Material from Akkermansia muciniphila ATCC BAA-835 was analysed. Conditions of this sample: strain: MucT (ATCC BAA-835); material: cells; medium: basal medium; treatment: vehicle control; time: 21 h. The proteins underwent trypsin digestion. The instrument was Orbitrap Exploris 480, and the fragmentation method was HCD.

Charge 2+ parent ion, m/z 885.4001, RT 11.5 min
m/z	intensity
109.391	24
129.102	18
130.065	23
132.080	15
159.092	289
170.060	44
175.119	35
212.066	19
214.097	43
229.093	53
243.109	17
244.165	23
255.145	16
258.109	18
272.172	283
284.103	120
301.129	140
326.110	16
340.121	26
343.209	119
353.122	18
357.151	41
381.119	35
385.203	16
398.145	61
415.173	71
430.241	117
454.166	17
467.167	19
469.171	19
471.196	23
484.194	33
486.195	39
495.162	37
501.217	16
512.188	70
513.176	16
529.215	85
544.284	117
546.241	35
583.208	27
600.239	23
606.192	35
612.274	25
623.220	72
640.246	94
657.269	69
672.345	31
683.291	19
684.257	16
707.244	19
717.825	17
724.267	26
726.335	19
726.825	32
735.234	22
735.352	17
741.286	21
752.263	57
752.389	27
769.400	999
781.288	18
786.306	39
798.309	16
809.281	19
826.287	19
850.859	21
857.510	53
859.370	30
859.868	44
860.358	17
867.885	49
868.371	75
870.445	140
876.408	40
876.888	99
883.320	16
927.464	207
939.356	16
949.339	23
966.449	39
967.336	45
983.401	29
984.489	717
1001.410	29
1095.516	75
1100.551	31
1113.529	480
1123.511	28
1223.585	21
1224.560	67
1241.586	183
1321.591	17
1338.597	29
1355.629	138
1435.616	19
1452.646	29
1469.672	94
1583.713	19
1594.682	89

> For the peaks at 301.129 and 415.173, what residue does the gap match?
The peaks are 114.044 apart, matching asparagine (N) with residue mass 114.043.

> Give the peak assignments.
[(175.119, "y(1) +R"), (272.172, "y(2) +P"), (343.209, "y(3) +A"), (430.241, "y(4) +S"), (544.284, "y(5) +N"), (672.345, "y(6) +Q"), (769.400, "y(7) +P"), (870.445, "y(8) +T"), (927.464, "y(9) +G"), (984.489, "y(10) +G"), (1113.529, "y(11) +E"), (1241.586, "y(12) +Q"), (1355.629, "y(13) +N"), (1469.672, "y(14) +N"), (1583.713, "y(15) +N"), (301.129, "b(2) +WN"), (415.173, "b(3) +N"), (529.215, "b(4) +N"), (657.269, "b(5) +Q"), (1001.410, "b(9)"), (255.145, "y(2)-NH3"), (1095.516, "y(11)-H2O"), (1223.585, "y(12)-H2O"), (1224.560, "y(12)-NH3"), (1338.597, "y(13)-NH3"), (1452.646, "y(14)-NH3"), (726.335, "y(14)-H2O(2+)"), (726.825, "y(14)-NH3(2+)"), (284.103, "b(2)-NH3"), (398.145, "b(3)-NH3"), (512.188, "b(4)-NH3"), (640.246, "b(5)-NH3"), (983.401, "b(9)-H2O"), (501.217, "a(4)"), (876.888, "precursor-NH3(2+)"), (229.093, "internal NN"), (243.109, "internal NQ"), (258.109, "internal QE"), (357.151, "internal NNQ"), (471.196, "internal NNNQ"), (486.195, "internal NNQE"), (159.092, "immonium W")]

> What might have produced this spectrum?
WNNNQEGGTPQNSAPR
Conf.: very strong

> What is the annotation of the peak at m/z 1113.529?
That peak, m/z 1113.529, is y(11): the last 11 residues (EGGTPQNSAPR), charge 1+.